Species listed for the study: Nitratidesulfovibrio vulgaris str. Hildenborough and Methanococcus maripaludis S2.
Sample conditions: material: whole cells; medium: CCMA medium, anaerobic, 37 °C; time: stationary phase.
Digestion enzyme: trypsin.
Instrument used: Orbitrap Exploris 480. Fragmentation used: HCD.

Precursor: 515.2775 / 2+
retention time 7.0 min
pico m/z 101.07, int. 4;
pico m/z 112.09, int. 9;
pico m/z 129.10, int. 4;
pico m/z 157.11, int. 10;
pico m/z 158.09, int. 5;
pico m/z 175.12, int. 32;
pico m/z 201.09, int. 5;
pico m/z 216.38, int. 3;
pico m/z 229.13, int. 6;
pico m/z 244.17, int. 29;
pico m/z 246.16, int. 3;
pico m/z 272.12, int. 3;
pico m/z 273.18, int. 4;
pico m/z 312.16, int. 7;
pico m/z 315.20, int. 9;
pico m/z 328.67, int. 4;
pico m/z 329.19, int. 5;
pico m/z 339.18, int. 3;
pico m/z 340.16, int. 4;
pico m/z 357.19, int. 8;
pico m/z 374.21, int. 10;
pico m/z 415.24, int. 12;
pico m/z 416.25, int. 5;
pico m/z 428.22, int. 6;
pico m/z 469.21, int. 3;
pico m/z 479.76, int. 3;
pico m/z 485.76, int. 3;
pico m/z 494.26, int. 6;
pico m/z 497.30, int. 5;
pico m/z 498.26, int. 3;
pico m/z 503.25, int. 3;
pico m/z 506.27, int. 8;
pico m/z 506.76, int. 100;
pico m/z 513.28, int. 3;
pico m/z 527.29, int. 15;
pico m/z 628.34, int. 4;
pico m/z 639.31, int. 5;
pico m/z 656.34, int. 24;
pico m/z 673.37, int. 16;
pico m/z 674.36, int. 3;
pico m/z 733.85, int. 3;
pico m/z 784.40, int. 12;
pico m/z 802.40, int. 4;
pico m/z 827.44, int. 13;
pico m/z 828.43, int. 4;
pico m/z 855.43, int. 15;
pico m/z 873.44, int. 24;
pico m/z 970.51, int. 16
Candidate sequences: {"RAEAVEQAR": "confident, 99%"}
PTMs: none; Formula: C41H72N16O15; Monoisotopic mass: 1028.5363 Da; Explained intensity: 74%; Cleavages seen: 8 of 8; Organism: Nitratidesulfovibrio vulgaris; Precursor neutral mass: 1028.540 Da; Order not shown by the fragments: none
Ions assigned:
101.07 → Q immonium
112.09 → R-NH3 immonium
157.11 → y(1)-H2O
158.09 → y(1)-NH3
175.12 → y(1)
201.09 → internal AE
229.13 → y(2)-NH3
246.16 → y(2)
272.12 → internal AEA
328.67 → b(6)++
329.19 → a(3)
339.18 → b(3)-H2O
340.16 → b(3)-NH3
357.19 → b(3)
374.21 → y(3)
428.22 → b(4)
503.25 → y(4)
506.27 → parent-H2O++
506.76 → parent-NH3++
527.29 → b(5)
628.34 → a(6)
639.31 → b(6)-NH3
656.34 → b(6)
673.37 → y(6)
784.40 → b(7)
802.40 → y(7)
827.44 → a(8)
855.43 → b(8)
873.44 → y(8)